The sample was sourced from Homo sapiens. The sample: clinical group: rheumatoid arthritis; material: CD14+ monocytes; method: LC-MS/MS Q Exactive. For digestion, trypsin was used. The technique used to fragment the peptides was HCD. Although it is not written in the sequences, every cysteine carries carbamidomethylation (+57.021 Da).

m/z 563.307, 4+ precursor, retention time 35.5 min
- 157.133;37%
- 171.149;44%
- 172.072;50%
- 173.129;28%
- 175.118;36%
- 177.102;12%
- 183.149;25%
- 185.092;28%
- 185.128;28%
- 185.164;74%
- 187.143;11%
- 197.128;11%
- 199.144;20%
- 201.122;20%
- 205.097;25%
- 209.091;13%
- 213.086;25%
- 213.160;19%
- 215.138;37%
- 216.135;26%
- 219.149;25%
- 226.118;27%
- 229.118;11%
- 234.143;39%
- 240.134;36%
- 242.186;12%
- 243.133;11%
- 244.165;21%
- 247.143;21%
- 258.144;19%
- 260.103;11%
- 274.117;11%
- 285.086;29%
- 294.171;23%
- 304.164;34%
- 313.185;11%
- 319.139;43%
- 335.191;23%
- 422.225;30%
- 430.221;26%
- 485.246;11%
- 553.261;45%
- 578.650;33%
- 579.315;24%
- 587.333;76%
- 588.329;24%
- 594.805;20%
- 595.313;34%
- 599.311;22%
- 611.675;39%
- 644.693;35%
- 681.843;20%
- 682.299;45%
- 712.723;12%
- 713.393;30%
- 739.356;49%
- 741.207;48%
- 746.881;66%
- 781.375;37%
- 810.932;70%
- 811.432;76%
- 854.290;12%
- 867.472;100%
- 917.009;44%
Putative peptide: NGFVVLKGRPCKIVEMSTSK
Reliability: confident, 99%
Could also be: -
Molecular formula: C98H168N28O28S2
Monoisotopic mass: 2249.2024 Da
Matched intensity: 42%
Stretches of unproven order: G8-I13, S19-K20
Peak assignments:
y2 +SK 234.143
y3 +T 335.191
y4 +S 422.225
y5 +M 553.261
y6 +E 682.299
y7 +V 781.375
y13^2+ 746.881
y14^2+ +K 810.932
y15^2+ +L 867.472
y15^3+ 578.650
y16^2+ +V 917.009
y16^3+ 611.675
y17^3+ +V 644.693
y19^3+ +GF 712.723
b2 +NG 172.072
b3 +F 319.139
y2-H2O 216.135
internal GFV 304.164
y14^2+ iso1 811.432